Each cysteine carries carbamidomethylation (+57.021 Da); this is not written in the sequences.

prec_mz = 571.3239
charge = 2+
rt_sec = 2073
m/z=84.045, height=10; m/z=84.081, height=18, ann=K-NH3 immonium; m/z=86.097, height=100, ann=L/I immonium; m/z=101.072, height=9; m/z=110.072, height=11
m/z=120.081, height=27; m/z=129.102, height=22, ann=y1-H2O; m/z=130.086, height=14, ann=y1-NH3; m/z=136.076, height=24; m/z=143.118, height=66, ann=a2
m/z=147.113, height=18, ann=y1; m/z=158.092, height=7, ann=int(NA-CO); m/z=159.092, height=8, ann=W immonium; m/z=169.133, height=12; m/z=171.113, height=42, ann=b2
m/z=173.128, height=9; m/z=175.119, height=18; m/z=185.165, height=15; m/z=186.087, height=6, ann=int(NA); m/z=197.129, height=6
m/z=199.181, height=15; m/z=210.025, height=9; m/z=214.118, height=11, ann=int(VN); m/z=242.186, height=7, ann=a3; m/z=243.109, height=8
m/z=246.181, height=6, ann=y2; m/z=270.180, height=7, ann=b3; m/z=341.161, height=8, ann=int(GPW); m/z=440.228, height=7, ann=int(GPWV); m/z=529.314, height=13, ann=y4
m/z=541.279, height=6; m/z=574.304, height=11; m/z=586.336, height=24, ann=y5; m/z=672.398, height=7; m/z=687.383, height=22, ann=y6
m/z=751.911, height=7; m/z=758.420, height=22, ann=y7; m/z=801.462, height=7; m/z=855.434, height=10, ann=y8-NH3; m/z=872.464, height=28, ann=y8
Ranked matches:
- GLVNATGPWVK [almost certain, 99%]
Modified residues: none | Formula: C53H84N14O14 | Theoretical neutral mass: 1140.6291 Da | Intensity explained: 69% | Precursor neutral mass: 1140.633 Da

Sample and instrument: Peptides were generated by digestion with trypsin. The instrument was Q Exactive HF, and the fragmentation method was HCD.